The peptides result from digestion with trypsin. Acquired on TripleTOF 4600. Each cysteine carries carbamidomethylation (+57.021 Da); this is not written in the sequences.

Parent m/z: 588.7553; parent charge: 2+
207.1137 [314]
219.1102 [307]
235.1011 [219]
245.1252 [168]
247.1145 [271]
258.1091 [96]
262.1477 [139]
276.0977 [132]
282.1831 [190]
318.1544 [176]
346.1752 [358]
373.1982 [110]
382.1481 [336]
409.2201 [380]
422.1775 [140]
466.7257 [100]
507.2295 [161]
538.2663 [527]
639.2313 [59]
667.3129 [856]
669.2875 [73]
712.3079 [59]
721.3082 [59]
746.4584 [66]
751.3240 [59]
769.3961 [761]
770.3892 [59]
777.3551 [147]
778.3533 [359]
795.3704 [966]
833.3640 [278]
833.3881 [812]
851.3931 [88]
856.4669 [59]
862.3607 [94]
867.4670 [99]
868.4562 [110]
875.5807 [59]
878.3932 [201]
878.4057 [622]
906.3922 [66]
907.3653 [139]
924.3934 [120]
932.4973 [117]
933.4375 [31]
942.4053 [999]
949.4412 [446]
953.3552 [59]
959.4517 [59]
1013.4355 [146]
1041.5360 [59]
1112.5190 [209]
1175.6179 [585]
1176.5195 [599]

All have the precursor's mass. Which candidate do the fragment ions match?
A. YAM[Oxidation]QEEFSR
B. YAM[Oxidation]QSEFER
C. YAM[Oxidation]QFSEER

Answer: A
Number of matched b and y ions: 9 for A, 6 for B and 6 for C.

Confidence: 0.99
Assignments:
207.1137  a2
245.1252  y2-NH3
262.1477  y2
382.1481  b3
409.2201  y3
507.2295  y8++
538.2663  y4
667.3129  y5
777.3551  y6-H2O
778.3533  y6-NH3
795.3704  y6
878.4057  y7-CH4SO
924.3934  y7-H2O
942.4053  y7
949.4412  y8-CH4SO
1013.4355  y8